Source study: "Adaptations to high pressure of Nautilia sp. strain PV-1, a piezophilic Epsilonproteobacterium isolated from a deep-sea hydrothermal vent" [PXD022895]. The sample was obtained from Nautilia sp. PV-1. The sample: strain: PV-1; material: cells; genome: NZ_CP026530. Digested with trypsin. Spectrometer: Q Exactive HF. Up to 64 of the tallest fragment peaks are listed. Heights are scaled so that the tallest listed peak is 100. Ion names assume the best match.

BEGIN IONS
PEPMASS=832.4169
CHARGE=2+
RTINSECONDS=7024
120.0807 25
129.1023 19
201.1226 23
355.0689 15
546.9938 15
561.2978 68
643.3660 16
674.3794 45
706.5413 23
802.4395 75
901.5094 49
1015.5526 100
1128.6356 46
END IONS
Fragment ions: 561.2978 [y5], 674.3794 [y6], 802.4395 [y7], 901.5094 [y8], 1015.5526 [y9], 1128.6356 [y10], 201.1226 [internal SI], 120.0807 [immonium F]
Leading candidate: FSDGEINVQIGESIR [highly likely, 90%]
Chemical formula: C71H114N20O26 | Calculated mass: 1662.8213 Da | Mass error: -1.2 ppm | Explained intensity: 83% | Backbone bonds with an ion: 6 of 14 | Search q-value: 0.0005 | Measured neutral mass: 1662.819 Da | Stretches of unproven order: F1-E5, G11-R15